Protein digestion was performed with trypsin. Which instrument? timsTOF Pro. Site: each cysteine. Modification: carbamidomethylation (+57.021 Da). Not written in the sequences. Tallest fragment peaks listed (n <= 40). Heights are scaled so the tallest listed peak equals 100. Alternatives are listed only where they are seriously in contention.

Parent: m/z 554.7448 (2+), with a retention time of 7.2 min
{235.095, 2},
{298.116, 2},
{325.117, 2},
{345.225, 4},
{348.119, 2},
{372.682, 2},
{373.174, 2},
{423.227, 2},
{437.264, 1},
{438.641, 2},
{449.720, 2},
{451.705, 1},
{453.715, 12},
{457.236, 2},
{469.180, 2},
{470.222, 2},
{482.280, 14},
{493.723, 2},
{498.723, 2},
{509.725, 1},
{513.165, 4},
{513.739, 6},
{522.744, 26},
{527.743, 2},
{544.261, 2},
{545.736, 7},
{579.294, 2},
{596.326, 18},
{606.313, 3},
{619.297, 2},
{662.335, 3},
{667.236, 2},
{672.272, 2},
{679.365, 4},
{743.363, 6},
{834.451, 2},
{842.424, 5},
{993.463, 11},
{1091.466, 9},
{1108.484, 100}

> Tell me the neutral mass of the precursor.
1107.475 Da [(m/z − 1.00728) × 2].

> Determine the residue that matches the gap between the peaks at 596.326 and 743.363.
The residue mass of methionine (M) with oxidation is 147.035, which matches the gap of 147.037.

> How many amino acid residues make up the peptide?
It has 9 residues.

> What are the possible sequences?
DSYM[Oxidation]NHGLR
Probability: 0.99

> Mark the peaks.
345.225 [y3], 348.119 [b3-H2O], 453.715 [y7²⁺], 482.280 [y4], 513.165 [b4], 522.744 [prec-CH4SO²⁺], 545.736 [prec-H2O²⁺], 579.294 [y5-NH3], 596.326 [y5], 679.365 [y6-CH4SO], 743.363 [y6], 842.424 [y7-CH4SO], 993.463 [y8], 1108.484 [prec]

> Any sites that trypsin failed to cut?
No.